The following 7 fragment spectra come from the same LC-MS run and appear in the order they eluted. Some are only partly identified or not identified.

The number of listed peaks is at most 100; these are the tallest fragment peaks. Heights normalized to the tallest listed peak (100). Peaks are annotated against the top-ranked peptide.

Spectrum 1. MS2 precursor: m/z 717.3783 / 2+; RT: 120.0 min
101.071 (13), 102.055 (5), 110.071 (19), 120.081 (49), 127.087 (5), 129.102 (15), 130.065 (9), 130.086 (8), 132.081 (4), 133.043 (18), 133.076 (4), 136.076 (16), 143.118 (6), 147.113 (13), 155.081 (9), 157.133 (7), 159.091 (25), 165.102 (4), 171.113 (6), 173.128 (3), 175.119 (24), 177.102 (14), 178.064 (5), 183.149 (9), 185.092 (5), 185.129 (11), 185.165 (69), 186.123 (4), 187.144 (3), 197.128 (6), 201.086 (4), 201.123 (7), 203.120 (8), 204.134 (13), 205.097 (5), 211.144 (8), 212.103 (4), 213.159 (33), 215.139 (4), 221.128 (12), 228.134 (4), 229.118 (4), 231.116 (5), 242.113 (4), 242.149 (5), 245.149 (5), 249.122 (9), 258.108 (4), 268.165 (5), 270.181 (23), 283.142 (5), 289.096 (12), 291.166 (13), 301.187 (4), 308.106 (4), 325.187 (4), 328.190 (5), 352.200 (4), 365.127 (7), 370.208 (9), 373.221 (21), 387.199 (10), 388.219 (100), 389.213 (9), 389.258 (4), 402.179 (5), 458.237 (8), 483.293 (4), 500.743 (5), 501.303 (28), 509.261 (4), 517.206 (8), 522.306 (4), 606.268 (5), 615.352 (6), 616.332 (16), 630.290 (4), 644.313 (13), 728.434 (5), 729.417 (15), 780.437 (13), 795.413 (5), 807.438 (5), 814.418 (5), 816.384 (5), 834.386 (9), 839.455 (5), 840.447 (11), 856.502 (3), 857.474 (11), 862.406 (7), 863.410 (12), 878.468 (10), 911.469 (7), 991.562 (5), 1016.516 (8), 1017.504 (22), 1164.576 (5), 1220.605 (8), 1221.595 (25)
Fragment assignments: 147.11 -> y1 +K, 204.13 -> y2 +G, 291.17 -> y3 +S, 388.22 -> y4 +P, 501.30 -> y5 +L, 616.33 -> y6 +N[Deamidated], 729.42 -> y7 +L, 857.47 -> y8 +Q, 1017.50 -> y9 +C[Carbamidomethyl], 509.26 -> y9^2, 1164.58 -> y10 +F, 1221.60 -> y11 +G, 213.16 -> b2 +VL, 270.18 -> b3 +G, 129.10 -> y1-H2O, 130.09 -> y1-NH3, 186.12 -> y2-H2O, 370.21 -> y4-H2O, 483.29 -> y5-H2O, 839.46 -> y8-H2O, 840.45 -> y8-NH3, 500.74 -> y9-NH3^2, 185.17 -> a2, 143.12 -> LG-CO internal, 171.11 -> LG internal, 177.10 -> GF-CO internal, 183.15 -> LP-CO internal, 185.09 -> PS internal, 201.12 -> LN[Deamidated]-CO internal, 205.10 -> GF internal, 211.14 -> LP internal, 229.12 -> LN[Deamidated] internal, 242.11 -> PSG internal, 242.15 -> QL internal, 289.10 -> C[Carbamidomethyl]Q internal, 308.11 -> FC[Carbamidomethyl] internal, 365.13 -> GFC[Carbamidomethyl] internal, 402.18 -> C[Carbamidomethyl]QL internal, 517.21 -> C[Carbamidomethyl]QLN[Deamidated] internal, 101.07 -> imm Q, 120.08 -> imm F, 133.04 -> imm C(cam)
Proposed peptide: VLGFC[Carbamidomethyl]QLN[Deamidated]LPSGK, 98%
Formula: C64H104N16O19S
Precursor mass error: +2.5 ppm
From protein: Sodium/potassium-transporting ATPase subunit alpha-2 (Atp1a2, Q6PIE5)

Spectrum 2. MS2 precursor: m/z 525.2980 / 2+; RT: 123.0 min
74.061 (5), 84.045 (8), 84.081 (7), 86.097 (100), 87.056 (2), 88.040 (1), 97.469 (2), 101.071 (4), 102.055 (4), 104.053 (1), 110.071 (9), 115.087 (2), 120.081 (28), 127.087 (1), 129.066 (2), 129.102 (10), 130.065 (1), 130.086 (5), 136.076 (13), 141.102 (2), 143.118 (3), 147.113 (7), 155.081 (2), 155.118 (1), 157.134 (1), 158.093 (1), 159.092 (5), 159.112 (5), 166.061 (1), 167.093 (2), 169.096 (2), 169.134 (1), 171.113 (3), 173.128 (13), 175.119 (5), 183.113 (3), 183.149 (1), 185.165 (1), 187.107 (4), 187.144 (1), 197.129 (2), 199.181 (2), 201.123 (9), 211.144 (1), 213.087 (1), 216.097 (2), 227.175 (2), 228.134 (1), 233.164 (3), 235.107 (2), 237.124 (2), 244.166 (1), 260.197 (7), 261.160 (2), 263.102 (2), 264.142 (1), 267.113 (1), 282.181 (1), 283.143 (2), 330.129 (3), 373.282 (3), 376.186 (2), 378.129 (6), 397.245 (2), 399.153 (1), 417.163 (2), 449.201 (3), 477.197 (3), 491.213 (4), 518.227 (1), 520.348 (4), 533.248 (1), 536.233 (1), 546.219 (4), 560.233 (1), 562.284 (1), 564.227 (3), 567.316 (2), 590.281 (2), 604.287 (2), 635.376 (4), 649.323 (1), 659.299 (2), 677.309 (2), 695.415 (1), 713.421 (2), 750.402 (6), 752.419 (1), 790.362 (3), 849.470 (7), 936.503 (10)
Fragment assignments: 147.11 -> y1 +K, 260.20 -> y2 +I, 373.28 -> y3 +I, 520.35 -> y4 +F, 635.38 -> y5 +D, 750.40 -> y6 +N[Deamidated], 849.47 -> y7 +V, 936.50 -> y8 +S, 201.12 -> b2 +IS, 677.31 -> b6, 129.10 -> y1-H2O, 130.09 -> y1-NH3, 183.11 -> b2-H2O, 282.18 -> b3-H2O, 659.30 -> b6-H2O, 173.13 -> a2, 649.32 -> a6, 159.11 -> SV-CO internal, 169.10 -> SV-H2O internal, 187.11 -> SV internal, 199.18 -> II-CO internal, 227.18 -> II internal, 233.16 -> FI-CO internal, 235.11 -> DF-CO internal, 261.16 -> FI internal, 263.10 -> DF internal, 330.13 -> VN[Deamidated]D internal, 376.19 -> DFI internal, 378.13 -> N[Deamidated]DF internal, 417.16 -> SVN[Deamidated]D internal, 477.20 -> VN[Deamidated]DF internal, 491.21 -> N[Deamidated]DFI internal, 84.08 -> imm K-NH3, 86.10 -> imm L/I, 88.04 -> imm D, 120.08 -> imm F
Proposed peptide: ISVN[Deamidated]DFIIK, 99%
Formula: C49H80N10O15
Precursor mass error: +0.9 ppm
From protein: Dihydrolipoyllysine-residue acetyltransferase component of pyruvate dehydrogenase complex, mitochondrial (Dlat, Q8BMF4)

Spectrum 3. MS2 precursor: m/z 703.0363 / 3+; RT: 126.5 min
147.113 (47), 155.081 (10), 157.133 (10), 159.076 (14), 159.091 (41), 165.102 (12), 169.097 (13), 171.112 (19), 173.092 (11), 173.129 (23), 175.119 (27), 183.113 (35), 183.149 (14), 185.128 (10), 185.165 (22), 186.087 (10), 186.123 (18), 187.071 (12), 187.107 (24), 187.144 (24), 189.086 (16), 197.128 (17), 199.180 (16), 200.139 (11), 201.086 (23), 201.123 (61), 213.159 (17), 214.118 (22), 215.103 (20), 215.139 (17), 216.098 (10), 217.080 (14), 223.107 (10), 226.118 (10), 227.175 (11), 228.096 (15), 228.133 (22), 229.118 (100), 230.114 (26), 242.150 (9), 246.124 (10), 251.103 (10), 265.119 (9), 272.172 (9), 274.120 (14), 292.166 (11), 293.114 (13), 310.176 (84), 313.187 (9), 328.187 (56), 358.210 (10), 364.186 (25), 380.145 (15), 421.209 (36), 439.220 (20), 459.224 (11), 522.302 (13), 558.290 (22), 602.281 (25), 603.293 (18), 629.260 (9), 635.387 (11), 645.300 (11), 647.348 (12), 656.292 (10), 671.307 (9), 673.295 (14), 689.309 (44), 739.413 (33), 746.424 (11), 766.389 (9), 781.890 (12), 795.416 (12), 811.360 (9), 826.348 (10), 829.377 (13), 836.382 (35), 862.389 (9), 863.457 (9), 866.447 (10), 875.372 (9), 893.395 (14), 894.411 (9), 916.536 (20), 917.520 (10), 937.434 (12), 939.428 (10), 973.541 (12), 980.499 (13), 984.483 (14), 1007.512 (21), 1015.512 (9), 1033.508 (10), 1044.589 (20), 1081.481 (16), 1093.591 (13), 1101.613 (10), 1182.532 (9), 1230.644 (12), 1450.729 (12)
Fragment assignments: 147.11 -> y1 +K, 647.35 -> y5, 746.42 -> y6 +V, 916.54 -> y8 +GI, 1044.59 -> y10 +GA, 1450.73 -> y14, 159.08 -> b1 +[Carbamidomethyl]-T, 459.22 -> b4 +SVN, 558.29 -> b5 +V, 766.39 -> y15-H2O^2, 228.10 -> b2-H2O
Proposed peptide: [Carbamidomethyl]-TSVNVVGDSFGAGIVYHLSK, 40%

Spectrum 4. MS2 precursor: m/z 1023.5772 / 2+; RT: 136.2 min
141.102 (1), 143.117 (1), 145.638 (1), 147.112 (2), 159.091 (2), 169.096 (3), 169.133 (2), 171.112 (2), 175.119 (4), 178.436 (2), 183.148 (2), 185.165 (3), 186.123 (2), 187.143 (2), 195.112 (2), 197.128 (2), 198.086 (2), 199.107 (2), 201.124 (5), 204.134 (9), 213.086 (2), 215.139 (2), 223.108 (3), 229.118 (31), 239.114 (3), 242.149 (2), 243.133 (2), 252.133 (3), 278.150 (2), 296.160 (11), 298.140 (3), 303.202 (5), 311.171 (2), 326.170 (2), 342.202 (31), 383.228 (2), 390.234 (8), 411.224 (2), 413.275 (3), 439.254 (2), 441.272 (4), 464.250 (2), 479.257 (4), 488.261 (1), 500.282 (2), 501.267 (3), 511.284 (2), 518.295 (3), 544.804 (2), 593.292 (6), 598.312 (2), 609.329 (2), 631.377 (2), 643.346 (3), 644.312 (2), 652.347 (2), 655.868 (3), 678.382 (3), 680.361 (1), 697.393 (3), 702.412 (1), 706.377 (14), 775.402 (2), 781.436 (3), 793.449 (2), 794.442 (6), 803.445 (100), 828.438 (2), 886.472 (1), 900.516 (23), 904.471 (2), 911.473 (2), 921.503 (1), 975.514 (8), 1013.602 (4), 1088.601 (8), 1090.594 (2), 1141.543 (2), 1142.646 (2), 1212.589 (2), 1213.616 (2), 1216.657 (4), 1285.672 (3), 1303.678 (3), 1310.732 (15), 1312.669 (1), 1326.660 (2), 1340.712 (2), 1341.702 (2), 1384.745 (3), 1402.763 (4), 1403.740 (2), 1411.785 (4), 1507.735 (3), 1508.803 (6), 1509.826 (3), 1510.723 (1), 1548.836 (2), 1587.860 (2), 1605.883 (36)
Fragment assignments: none
Proposed peptide: unidentified

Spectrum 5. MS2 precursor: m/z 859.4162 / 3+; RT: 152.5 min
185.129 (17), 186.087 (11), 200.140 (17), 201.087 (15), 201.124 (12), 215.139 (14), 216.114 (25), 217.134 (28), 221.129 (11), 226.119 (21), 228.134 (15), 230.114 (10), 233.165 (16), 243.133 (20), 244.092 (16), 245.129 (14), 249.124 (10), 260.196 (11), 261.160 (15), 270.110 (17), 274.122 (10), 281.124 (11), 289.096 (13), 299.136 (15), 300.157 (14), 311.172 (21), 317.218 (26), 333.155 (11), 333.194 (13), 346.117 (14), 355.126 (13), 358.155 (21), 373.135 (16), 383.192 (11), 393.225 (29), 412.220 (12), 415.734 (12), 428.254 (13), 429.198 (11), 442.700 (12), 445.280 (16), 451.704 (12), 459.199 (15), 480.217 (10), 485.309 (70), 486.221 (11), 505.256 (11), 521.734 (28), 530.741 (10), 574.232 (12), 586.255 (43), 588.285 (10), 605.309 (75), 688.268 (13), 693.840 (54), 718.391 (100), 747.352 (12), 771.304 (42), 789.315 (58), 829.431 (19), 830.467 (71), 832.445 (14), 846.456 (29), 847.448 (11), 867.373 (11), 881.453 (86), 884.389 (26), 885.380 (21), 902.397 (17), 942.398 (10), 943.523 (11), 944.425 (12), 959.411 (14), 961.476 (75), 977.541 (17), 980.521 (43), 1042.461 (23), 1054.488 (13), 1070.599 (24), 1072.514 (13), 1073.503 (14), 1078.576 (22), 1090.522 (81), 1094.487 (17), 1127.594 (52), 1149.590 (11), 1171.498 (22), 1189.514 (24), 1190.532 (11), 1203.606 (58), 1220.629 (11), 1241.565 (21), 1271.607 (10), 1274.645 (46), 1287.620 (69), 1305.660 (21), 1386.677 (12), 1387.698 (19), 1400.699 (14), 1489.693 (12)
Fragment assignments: 260.20 -> y2 +LK, 317.22 -> y3 +G, 445.28 -> y4 +Q, 605.31 -> y5 +C[Carbamidomethyl], 718.39 -> y6 +I, 846.46 -> y7 +Q, 961.48 -> y8 +D, 1090.52 -> y9 +E, 1203.61 -> y10 +I, 1274.65 -> y11 +A, 358.16 -> b2 +[Carbamidomethyl]-WN, 459.20 -> b3 +T, 574.23 -> b4 +D, 688.27 -> b5 +N, 789.32 -> b6 +T, 902.40 -> b7 +L, 959.41 -> b8 +G, 1189.51 -> b10 +TE, 428.25 -> y4-NH3, 588.29 -> y5-NH3, 829.43 -> y7-NH3, 1072.51 -> y9-H2O, 1073.50 -> y9-NH3, 771.30 -> b6-H2O, 884.39 -> b7-H2O, 885.38 -> b7-NH3, 942.40 -> b8-NH3, 1042.46 -> b9-H2O, 1171.50 -> b10-H2O, 216.11 -> a1, 185.13 -> IA internal, 186.09 -> QG internal, 215.14 -> TL internal, 243.13 -> EI internal, 244.09 -> DQ internal, 274.12 -> IC[Carbamidomethyl] internal, 289.10 -> C[Carbamidomethyl]Q internal, 346.12 -> C[Carbamidomethyl]QG internal, 355.13 -> EDQ-H2O internal, 373.14 -> EDQ internal, 429.20 -> AIED internal, 486.22 -> IEDQ internal
Proposed peptide: [Carbamidomethyl]-WNTDNTLGTEIAIEDQIC[Carbamidomethyl]QGLK, 70%

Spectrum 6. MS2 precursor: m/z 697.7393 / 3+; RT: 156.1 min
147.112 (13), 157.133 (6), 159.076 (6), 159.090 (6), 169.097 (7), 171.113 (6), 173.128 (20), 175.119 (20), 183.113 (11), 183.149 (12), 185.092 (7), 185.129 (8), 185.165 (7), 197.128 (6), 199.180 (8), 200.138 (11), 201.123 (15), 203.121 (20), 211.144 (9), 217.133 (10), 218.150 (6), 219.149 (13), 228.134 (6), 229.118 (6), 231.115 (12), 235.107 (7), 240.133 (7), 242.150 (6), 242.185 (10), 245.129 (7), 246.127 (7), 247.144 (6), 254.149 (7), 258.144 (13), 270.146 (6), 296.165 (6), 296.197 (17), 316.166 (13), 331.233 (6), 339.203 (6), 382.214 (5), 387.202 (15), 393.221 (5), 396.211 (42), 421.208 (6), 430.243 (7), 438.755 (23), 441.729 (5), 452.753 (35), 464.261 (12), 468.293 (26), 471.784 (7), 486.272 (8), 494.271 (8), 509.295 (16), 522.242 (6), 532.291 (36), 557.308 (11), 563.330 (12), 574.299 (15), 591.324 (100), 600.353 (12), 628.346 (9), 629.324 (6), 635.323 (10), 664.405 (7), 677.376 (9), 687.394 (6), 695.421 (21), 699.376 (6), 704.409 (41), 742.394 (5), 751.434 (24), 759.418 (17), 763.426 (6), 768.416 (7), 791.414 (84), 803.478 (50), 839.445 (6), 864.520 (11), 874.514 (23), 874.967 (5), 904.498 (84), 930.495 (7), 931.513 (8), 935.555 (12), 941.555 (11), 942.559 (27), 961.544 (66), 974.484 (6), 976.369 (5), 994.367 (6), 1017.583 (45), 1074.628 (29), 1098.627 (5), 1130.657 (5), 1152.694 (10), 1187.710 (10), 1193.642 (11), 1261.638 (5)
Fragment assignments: 175.12 -> y1 +R, 393.22 -> y3 +AF, 494.27 -> y4 +T, 591.32 -> y5 +P, 296.17 -> y5^2, 704.41 -> y6 +L, 803.48 -> y7 +V, 874.51 -> y8 +A, 961.54 -> y9 +S, 1074.63 -> y10 +I, 1187.71 -> y11 +L, 464.26 -> b4, 563.33 -> b5 +V, 677.38 -> b6 +N, 791.41 -> b7 +N, 396.21 -> b7^2, 904.50 -> b8 +I, 452.75 -> b8^2, 1017.58 -> b9 +L, 509.30 -> b9^2, 1130.66 -> b10 +I, 574.30 -> y5-NH3, 931.51 -> y17-NH3^2, 387.20 -> b7-H2O^2, 600.35 -> b11-H2O^2, 185.17 -> a2, 242.19 -> a3, 159.08 -> SA internal, 171.11 -> LG internal, 173.13 -> IS-CO internal, 183.11 -> IS-H2O internal, 183.15 -> LP-CO internal, 200.14 -> NI-CO internal, 201.12 -> IS internal, 211.14 -> LP internal, 228.13 -> NI internal, 240.13 -> SAV-H2O internal, 258.14 -> SAV internal, 270.15 -> PTA internal, 522.24 -> H[Carbamidomethyl]VNN internal
Proposed peptide: VLGH[Carbamidomethyl]VNNILISAVLPTAFR, 45%; alternatively [Carbamidomethyl]-VLGHVNNILISAVLPTAFR, 20%
Localization is not certain.

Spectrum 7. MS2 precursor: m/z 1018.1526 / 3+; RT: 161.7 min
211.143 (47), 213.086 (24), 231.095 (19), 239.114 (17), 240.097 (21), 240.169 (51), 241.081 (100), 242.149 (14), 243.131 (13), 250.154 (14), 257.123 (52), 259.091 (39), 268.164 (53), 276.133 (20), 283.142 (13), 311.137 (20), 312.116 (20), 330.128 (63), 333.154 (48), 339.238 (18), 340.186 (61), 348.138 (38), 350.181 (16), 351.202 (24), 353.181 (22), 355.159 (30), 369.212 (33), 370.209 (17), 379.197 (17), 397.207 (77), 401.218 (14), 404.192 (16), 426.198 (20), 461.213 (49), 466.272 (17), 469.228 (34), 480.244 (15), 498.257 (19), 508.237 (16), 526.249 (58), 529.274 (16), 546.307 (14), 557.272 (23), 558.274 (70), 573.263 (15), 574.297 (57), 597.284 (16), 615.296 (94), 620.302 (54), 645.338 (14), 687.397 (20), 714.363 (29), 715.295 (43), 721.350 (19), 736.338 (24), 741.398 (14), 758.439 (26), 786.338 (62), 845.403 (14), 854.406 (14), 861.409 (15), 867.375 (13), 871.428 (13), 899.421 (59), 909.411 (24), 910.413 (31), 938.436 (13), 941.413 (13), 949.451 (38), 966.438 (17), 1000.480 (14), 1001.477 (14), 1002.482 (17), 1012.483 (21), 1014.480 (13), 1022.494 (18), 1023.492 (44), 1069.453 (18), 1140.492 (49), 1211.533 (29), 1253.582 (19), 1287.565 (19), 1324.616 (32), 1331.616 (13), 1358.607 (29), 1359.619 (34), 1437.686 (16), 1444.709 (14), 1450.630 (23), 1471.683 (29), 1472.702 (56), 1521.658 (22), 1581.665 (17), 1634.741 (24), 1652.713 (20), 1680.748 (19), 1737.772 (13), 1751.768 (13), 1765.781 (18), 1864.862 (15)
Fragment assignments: 348.14 -> y3 +EEA, 558.27 -> y5 +PI, 615.30 -> y6 +G, 714.36 -> y7 +V, 845.40 -> y8 +M, 333.15 -> b3 +GFQ, 461.21 -> b4 +Q, 574.30 -> b5 +I, 1359.62 -> b12, 1472.70 -> b13 +L, 949.45 -> b17^2, 330.13 -> y3-H2O, 597.28 -> y6-H2O, 557.27 -> b5-NH3, 1014.48 -> b18-NH3^2, 1444.71 -> a13, 242.15 -> LAG internal, 268.16 -> GPI internal, 340.19 -> LPE internal, 355.16 -> PEQ internal, 370.21 -> QQI internal, 397.21 -> GPIE internal, 404.19 -> FQQ internal, 426.20 -> PEQA internal, 469.23 -> PIEE internal, 573.26 -> PEQAF internal
Proposed peptide: GFQQILAGEYDHLPEQAFYMVGPIEEA, 90%
Formula: C140H202N32O43S
Precursor mass error: +1.2 ppm
From protein: ATP synthase F(1) complex catalytic subunit beta, mitochondrial (Atp5f1b, P56480)

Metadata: Source species: Mus musculus. The sample: genotype: wild type. Protease for the digest: trypsin. Recorded with HCD fragmentation (instrument: Q Exactive Plus).